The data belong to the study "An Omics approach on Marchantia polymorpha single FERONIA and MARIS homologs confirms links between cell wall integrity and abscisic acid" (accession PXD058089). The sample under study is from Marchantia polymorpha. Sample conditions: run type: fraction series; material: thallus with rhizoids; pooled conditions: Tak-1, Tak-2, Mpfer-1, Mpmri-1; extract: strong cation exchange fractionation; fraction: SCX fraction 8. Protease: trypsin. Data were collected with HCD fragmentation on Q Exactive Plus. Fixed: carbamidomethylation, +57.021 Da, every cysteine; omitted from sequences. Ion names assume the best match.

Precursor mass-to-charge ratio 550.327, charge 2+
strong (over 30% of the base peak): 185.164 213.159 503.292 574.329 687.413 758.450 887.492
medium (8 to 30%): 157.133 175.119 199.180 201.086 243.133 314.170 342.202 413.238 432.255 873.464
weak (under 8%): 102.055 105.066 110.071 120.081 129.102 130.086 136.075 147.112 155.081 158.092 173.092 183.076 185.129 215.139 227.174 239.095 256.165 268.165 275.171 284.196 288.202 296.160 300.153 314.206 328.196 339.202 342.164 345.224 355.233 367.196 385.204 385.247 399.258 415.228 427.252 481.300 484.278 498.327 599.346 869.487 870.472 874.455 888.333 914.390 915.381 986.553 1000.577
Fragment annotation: 175.119 = y1 +R; 288.202 = y2 +L; 345.224 = y3 +G; 432.255 = y4 +S; 503.292 = y5 +A; 574.329 = y6 +A; 687.413 = y7 +L; 758.450 = y8 +A; 887.492 = y9 +E; 1000.577 = y10 +L; 213.159 = b2 +VL; 342.202 = b3 +E; 413.238 = b4 +A; 158.092 = y1-NH3; 328.196 = y3-NH3; 415.228 = y4-NH3; 869.487 = y9-H2O; 870.472 = y9-NH3; 185.164 = a2; 314.206 = a3; 385.247 = a4; 157.133 = int AL-CO; 173.092 = int EA-CO; 183.076 = int EA-H2O; 185.129 = int AL; 201.086 = int EA; 215.139 = int LE-CO; 243.133 = int LE; 256.165 = int ALA; 296.160 = int LEA-H2O; 314.170 = int LEA; 385.204 = int EALA; 427.252 = int LEAL; 102.055 = immonium E
Assignment: VLEALAASGLR
P(correct): 99%
PTMs: none; Theoretical neutral mass: 1098.6397 Da